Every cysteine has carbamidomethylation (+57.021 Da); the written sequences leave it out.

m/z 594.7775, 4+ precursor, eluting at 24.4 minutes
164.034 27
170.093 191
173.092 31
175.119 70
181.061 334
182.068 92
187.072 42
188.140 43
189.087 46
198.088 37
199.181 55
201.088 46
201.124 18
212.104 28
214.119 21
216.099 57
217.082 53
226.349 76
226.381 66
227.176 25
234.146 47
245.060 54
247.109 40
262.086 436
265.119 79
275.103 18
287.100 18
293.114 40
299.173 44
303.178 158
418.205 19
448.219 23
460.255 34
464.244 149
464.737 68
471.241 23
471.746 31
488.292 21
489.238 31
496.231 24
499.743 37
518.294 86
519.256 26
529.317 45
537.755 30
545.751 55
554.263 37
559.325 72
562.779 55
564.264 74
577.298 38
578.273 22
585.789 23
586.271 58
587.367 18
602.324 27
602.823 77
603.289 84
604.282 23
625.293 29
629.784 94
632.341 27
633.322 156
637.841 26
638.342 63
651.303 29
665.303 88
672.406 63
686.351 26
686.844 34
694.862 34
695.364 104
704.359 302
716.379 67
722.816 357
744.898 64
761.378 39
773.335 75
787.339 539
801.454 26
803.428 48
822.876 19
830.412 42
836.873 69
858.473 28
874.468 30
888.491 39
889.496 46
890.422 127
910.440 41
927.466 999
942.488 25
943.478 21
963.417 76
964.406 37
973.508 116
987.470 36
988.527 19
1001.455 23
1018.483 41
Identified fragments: 234.15 -> y2 +SK; 518.29 -> y5 +GNL; 633.32 -> y6 +N(deam); 704.36 -> y7 +A; 803.43 -> y8 +V; 625.29 -> y12++; 499.74 -> b8++; 564.26 -> b9++ +E; 629.78 -> b10++ +M; 665.30 -> b11++ +A; 722.82 -> b12++ +D; 787.34 -> b13++ +E; 836.87 -> b14++ +V; 686.35 -> y7-H2O; 170.09 -> b3-NH3++; 287.10 -> internal N(deam)GN
Plausible peptides:
1. RQAQQDRDEMADEVAN(deam)GNLSK, probability 98%
Mods: deamidation on N16
Calculated mass: 2375.0772 Da
Mass error: +1.6 ppm
Matched intensity: 28%
Backbone bonds with an ion: 10 of 20
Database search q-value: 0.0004

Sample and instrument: The specimen is from Homo sapiens. Sample conditions: strain: MCF7; material: cells; extract: pan-14-3-3 immunoprecipitation. Peptides were produced with trypsin as the protease. Peptides were fragmented with HCD and the spectra were recorded on Orbitrap Exploris 480.